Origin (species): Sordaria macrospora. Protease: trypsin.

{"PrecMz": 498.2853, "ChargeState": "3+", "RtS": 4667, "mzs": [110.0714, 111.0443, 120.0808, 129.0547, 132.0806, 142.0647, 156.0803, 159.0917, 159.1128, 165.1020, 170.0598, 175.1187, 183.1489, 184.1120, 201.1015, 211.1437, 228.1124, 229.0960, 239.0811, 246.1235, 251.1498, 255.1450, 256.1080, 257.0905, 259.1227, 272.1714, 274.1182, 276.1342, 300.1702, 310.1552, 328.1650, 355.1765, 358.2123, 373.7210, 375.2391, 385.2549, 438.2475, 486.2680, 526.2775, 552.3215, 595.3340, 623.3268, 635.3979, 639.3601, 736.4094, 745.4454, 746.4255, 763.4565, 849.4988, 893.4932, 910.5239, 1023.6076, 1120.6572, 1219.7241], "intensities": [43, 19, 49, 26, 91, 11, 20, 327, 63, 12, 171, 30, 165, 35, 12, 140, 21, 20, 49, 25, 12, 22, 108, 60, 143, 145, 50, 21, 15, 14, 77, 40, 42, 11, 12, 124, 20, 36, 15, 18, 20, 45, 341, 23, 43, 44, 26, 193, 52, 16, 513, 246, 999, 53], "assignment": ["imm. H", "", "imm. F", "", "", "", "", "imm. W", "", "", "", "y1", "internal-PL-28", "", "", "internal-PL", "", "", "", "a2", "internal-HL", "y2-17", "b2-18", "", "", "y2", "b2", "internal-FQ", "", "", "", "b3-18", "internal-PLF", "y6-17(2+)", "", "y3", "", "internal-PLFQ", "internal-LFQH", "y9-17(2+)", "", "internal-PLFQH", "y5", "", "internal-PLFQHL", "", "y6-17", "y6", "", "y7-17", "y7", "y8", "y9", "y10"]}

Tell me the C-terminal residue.
Arginine, i.e. R.

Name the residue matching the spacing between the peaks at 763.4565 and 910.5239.
Measured gap 147.0674 versus residue mass 147.0684: a match to phenylalanine (F).

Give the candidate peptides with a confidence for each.
WSVPLFQHLLPR
Assignment confidence: high, 99%

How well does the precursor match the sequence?
The m/z calculates to 498.2856, so the error is -0.7 ppm.

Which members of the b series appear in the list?
b2.

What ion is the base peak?
m/z 1120.6572 is assigned as y9, that is, the last 9 residues (PLFQHLLPR), charge 1+.

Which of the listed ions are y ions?
y1, y2, y3, y5, y6, y7, y8, y9 and y10.